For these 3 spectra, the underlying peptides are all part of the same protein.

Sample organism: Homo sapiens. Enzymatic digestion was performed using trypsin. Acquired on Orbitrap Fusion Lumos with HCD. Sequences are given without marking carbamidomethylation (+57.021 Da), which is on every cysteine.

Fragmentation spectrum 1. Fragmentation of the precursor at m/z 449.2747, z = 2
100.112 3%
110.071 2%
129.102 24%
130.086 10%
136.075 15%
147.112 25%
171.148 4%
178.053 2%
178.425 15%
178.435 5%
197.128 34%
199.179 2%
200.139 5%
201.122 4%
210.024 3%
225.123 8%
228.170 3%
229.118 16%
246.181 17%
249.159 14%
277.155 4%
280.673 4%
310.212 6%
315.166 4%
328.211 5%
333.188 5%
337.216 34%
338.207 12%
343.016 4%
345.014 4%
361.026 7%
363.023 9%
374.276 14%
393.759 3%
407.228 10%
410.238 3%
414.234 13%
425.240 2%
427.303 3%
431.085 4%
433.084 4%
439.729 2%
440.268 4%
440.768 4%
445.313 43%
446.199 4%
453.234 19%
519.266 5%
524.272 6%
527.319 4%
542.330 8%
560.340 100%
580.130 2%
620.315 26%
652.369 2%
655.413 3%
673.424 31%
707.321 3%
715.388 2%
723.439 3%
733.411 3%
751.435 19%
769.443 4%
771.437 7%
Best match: (pyro)-QLLDAKVK (99%)
Ions assigned:
y1-H2O 129.102
y1-NH3 130.086
y1 147.112
a2 197.128
AK internal 200.139
LD-CO internal 201.122
b2 225.123
y2-H2O 228.170
LD internal 229.118
y2 246.181
y5²⁺ 280.673
a3 310.212
DAK internal 315.166
y6-H2O²⁺ 328.211
y6²⁺ 337.216
b3 338.207
y3 374.276
y7²⁺ 393.759
DAKV internal 414.234
a4 425.240
y4-H2O 427.303
precursor-H2O²⁺ 440.268
y4 445.313
b4 453.234
b5 524.272
y5-H2O 542.330
y5 560.340
b6 652.369
y6-H2O 655.413
y6 673.424
a7 723.439
b7 751.435

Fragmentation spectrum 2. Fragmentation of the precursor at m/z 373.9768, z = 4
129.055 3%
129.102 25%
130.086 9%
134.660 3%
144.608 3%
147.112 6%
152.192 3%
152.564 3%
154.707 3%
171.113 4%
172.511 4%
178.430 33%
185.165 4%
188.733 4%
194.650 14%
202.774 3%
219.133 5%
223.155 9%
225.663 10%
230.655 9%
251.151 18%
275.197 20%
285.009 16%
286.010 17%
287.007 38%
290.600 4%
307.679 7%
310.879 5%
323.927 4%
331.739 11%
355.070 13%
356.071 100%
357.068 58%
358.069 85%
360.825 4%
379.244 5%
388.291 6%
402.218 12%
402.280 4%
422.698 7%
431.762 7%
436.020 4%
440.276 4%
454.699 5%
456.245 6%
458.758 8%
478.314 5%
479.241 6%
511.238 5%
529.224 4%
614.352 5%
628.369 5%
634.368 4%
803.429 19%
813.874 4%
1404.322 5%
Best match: HLKVVLGDQDLKK (99%)
Ions assigned:
y1-H2O 129.102
y1-NH3 130.086
y1 147.112
y3²⁺ 194.650
a2 223.155
b4-H2O²⁺ 230.655
b2 251.151
y5-NH3²⁺ 307.679
b3 379.244
y3 388.291
y7²⁺ 402.218
b8²⁺ 431.762
y8²⁺ 458.758
b4 478.314
y5-NH3 614.352
y7 803.429

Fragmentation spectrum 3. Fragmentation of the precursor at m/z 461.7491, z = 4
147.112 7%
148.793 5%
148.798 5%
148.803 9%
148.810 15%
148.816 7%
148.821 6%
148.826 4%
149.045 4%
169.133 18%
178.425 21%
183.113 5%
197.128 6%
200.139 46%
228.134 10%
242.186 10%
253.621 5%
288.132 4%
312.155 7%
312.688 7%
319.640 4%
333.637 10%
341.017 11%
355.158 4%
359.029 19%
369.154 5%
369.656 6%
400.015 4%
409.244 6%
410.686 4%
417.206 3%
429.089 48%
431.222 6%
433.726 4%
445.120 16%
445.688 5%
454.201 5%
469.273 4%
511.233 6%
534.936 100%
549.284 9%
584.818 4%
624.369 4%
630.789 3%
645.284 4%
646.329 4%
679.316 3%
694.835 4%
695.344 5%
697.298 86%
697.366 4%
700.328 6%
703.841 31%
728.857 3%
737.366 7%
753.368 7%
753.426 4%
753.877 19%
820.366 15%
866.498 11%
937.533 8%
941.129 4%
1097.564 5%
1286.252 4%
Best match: LKPVDGHCALESKYVK (99%)
Ions assigned:
y1 147.112
b2 242.186
PVD internal 312.155
y5²⁺ 312.688
y3 409.244
y11³⁺ 431.222
y8²⁺ 469.273
y14³⁺ 534.936
y9²⁺ 549.284
y5 624.369
y11²⁺ 646.329
y12-H2O²⁺ 694.835
y12²⁺ 703.841
y13²⁺ 753.368
y7 866.498
y8 937.533
y9 1097.564

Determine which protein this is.
Factor VII-activating protease (HABP2, Q14520).

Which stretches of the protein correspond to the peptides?
HLKVVLGDQDLKK (370-382), LKPVDGHCALESKYVK (417-432), QLLDAKVK (463-470).

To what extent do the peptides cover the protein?
Residue count: 37 covered of 560 total (7%).